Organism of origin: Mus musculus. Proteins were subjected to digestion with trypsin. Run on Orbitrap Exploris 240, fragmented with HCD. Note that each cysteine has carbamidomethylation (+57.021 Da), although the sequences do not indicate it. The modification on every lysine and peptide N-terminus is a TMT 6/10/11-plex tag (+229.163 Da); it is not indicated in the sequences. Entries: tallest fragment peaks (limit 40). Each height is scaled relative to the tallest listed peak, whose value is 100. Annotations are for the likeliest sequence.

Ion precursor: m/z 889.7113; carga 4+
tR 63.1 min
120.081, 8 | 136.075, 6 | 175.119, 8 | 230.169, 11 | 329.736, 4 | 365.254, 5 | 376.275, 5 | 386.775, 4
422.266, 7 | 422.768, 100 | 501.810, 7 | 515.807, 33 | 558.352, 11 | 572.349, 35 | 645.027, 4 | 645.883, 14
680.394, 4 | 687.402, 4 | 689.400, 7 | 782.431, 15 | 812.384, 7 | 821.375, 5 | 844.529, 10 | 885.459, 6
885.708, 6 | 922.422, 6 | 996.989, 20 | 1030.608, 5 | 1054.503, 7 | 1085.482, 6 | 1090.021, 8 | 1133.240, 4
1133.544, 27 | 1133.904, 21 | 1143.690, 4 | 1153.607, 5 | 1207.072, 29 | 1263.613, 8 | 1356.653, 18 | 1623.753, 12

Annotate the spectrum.
175.119,y(1) +R
821.375,y(6)
922.422,y(7) +T
1085.482,y(8) +Y
1623.753,y(14)
812.384,y(14)++
996.989,y(17)++ +VNR
1054.503,y(18)++ +D
1090.021,y(19)++ +A
1133.544,y(20)++ +S
1207.072,y(21)++ +F
1263.613,y(22)++ +L
1356.653,y(23)++ +W
329.736,b(2)++ +KA
365.254,b(3)++ +A
844.529,b(4) +D
422.768,b(4)++
1030.608,b(5) +W
515.807,b(5)++
1143.690,b(6) +L
572.349,b(6)++
645.883,b(7)++ +F
689.400,b(8)++ +S
782.431,b(10)++ +AD
645.027,b(13)+++ +VNR
680.394,b(8)-H2O++
885.459,precursor-NH3++++
120.081,F immonium
136.075,Y immonium
230.169,whole tag
885.708,precursor-NH3++++ isotope

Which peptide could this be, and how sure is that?
- KAADWLFSADVNRPPGSTVYTCMLNQR (confidence 0.99)

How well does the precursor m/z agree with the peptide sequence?
Computed m/z 889.7115, giving -0.2 ppm error.

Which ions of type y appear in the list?
y1, y6, y7, y8, y14, y17, y18, y19, y20, y21, y22 and y23.

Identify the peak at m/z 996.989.
What appears at m/z 996.989 is y(17)++, namely the last 17 residues (VNRPPGSTVYTCMLNQR), charge 2+.

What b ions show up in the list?
b2, b3, b4, b5, b6, b7, b8, b10 and b13.